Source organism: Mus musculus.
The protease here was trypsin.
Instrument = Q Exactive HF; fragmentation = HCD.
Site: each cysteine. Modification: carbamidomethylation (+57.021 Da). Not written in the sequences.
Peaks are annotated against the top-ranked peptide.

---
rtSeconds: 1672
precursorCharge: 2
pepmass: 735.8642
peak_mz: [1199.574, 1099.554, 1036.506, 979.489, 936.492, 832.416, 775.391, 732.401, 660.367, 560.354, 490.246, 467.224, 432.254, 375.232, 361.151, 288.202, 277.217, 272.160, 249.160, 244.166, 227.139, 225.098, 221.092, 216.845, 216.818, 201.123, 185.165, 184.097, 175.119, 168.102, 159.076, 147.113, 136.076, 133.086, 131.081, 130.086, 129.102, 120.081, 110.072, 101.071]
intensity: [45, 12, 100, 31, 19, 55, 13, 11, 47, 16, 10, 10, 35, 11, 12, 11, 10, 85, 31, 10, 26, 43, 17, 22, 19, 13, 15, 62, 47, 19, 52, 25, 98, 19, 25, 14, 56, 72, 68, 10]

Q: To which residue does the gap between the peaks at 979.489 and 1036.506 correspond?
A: A difference of 57.017 is observed; it matches glycine (G), residue mass 57.021.

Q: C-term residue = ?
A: R, that is, arginine.

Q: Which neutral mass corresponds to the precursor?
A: The value is 1469.714 Da, the product of (m/z − 1.00728) and 2.

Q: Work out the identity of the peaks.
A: 175.119 (y1) | 288.202 (y2) | 375.232 (y3) | 432.254 (y4) | 660.367 (y5) | 775.391 (y6) | 832.416 (y7) | 979.489 (y8) | 490.246 (y8(2+)) | 1036.506 (y9) | 1199.574 (y10) | 159.076 (b2) | 272.160 (b3) | 131.081 (a2) | 244.166 (a3) | 201.123 (int. SL) | 221.092 (int. YG) | 120.081 (imm. F) | 136.076 (imm. Y)

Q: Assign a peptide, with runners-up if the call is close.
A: SAIYGFGDK[Succinyl]GSLR (0.99)